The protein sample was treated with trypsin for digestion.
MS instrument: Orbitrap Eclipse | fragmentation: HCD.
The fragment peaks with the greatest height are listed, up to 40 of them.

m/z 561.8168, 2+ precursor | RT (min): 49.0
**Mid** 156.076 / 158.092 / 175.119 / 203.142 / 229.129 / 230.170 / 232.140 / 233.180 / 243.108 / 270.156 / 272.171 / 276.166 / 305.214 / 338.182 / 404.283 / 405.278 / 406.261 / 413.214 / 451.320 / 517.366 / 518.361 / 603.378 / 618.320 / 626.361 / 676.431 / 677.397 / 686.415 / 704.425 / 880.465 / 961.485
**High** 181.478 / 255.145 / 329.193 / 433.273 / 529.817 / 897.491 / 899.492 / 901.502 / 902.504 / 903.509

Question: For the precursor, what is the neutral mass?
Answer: Mass (neutral) 1121.619 Da, computed as (m/z − 1.00728) × 2.

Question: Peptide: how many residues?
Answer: Its length is 7 residues.

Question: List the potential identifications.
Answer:
1. [+304.2071]-QLGTM[+15.9949]PR	firm

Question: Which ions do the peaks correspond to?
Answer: 158.092 y1-NH3 | 175.119 y1 | 255.145 y2-NH3 | 272.171 y2 | 305.214 tag ion | 405.278 a1 | 433.273 b1 | 518.361 a2 | 529.817 p-CH4SO²⁺ | 603.378 b3 | 626.361 y6-CH4SO | 676.431 a4 | 686.415 b4-H2O | 704.425 b4

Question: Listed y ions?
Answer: y1 and y2.

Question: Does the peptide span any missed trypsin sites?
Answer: No.